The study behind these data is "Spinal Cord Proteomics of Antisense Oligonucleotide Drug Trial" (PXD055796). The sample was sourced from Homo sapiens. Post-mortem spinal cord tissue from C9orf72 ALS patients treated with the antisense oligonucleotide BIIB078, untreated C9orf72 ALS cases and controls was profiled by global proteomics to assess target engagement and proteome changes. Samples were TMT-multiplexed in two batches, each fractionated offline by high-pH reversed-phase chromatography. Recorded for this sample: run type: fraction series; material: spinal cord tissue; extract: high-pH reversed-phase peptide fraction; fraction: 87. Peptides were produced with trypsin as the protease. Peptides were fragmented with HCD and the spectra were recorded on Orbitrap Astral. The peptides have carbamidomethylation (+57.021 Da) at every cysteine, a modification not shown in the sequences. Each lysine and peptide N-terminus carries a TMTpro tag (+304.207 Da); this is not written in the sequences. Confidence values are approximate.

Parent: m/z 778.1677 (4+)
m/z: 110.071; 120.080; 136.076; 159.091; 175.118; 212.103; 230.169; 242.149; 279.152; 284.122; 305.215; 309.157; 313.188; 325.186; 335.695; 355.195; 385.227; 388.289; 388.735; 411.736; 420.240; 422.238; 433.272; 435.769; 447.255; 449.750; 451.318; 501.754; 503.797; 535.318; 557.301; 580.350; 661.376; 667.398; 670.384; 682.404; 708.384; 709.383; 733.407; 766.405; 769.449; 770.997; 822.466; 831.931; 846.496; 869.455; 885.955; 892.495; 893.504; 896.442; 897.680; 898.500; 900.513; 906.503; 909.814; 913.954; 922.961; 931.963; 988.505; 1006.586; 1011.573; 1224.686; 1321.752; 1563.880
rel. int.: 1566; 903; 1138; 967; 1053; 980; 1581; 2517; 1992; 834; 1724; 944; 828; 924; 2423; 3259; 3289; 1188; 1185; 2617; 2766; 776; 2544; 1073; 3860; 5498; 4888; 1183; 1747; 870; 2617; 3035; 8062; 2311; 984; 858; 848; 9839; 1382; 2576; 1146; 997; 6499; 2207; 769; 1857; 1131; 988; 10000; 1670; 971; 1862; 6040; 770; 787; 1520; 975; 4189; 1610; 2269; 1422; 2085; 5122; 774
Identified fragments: F immonium (120.080), intact tag (305.215), int ALQ (313.188), b1 (433.272), y1 (451.318), b2 (580.350), y3 (667.398), b3 (709.383), y8(2+) (766.405), b4 (822.466), y9(2+) (831.931), y5 (869.455), b5 (893.504), y10(2+) (896.442), y11-H2O(2+) (922.961), y11(2+) (931.963), y12(2+) (988.505), b6 (1006.586)
Rank 1: QFELALQLAEMKDDSDSEK
Match probability: 0.99
Modified residues: only the fixed ones | Formula: C117[13C]21H224N26[15N]6O45S | Calculated monoisotopic mass: 3108.6471 Da | Mass error: -1.7 ppm | Matched intensity: 41% | Bonds covered: 14 of 18 | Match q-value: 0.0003 | Taxon: Homo sapiens | Observed mass: 3108.642 Da